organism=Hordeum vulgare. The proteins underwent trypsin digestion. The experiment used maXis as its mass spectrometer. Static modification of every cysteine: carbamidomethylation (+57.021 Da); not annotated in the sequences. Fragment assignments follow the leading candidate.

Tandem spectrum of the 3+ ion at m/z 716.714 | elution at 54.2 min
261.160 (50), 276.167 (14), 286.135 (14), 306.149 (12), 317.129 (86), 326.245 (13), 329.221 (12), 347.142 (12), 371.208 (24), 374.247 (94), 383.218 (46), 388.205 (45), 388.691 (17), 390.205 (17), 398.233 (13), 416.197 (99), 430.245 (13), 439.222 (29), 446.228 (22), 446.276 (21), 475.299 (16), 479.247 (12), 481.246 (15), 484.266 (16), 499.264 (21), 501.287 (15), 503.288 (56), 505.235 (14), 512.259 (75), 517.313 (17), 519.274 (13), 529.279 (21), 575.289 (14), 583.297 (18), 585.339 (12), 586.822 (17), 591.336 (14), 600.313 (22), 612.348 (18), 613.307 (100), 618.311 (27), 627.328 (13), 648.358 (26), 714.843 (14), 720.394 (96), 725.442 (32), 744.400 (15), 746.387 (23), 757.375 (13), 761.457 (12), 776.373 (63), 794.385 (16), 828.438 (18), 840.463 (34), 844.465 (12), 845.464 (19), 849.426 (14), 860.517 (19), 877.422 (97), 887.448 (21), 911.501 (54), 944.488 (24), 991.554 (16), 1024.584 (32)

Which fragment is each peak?
383.218 = y3 +HAR, 512.259 = y4 +E, 613.307 = y5 +T, 776.373 = y6 +Y, 388.691 = y6++, 877.422 = y7 +T, 439.222 = y7++, 944.488 = y16++, 261.160 = b2 +IF, 374.247 = b3 +L, 503.288 = b4 +E, 618.311 = b5 +N(deam), 586.822 = b10++, 600.313 = b5-H2O, 390.205 = internal FLE, 505.235 = internal FLEN(deam)

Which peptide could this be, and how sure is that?
- IFLEN(deam)VIRDAVTYTEHAR (confidence 90%)

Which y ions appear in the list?
y3, y4, y5, y6, y7 and y16.

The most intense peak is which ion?
The peak at m/z 613.307 is the ion y5, which here means the last 5 residues (TEHAR), charge 1+.